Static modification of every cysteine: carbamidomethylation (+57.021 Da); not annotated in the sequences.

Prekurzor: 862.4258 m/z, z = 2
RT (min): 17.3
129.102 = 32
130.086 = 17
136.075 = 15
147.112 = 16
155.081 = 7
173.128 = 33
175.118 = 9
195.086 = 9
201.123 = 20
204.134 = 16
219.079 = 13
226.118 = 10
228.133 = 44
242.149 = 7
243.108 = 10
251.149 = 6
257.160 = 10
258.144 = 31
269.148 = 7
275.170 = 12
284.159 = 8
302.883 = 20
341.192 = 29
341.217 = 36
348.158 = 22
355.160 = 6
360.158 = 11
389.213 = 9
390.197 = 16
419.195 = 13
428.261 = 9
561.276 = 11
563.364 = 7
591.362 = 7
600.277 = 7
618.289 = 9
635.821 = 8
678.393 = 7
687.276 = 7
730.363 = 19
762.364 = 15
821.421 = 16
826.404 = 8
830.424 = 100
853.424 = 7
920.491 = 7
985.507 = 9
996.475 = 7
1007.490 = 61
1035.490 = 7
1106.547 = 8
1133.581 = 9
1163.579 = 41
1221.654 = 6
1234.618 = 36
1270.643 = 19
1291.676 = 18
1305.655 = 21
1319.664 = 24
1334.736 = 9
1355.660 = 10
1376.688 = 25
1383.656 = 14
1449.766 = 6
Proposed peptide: SIM(ox)AAAGVPVVEGYHGK, carrying a sodium ion in place of a proton (+21.982 Da) at an undetermined site
Estimated confidence: very likely
Competing matches: -
Protein match: Methylcrotonoyl-CoA carboxylase subunit alpha, mitochondrial (Mccc1, Q99MR8)
Peak assignments:
830.424: precursor-CH4SO++
1007.490: y9
228.133: internal AGV
1163.579: b12
1234.618: y12
173.128: a2
129.102: y1-H2O
341.192: y3
1376.688: y14
1319.664: b14-CH4SO
348.158: b3
1305.655: y13
201.123: b2
730.363: y15-CH4SO++
130.086: y1-NH3
204.134: y2
147.112: y1
136.075: imm(Y)
762.364: y15++
1383.656: b14
419.195: b4
219.079: internal M(ox)A
1355.660: a14
195.086: internal HG
618.289: b7
1106.547: y10
284.159: b3-CH4SO
853.424: precursor-H2O++
600.277: b7-H2O

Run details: The analysed material came from Mus musculus. Experimental condition: genotype: wild type; treatment: anti-MCCA antibody pull-down. Digestion: trypsin. MS2 spectra: HCD, acquired on Q Exactive.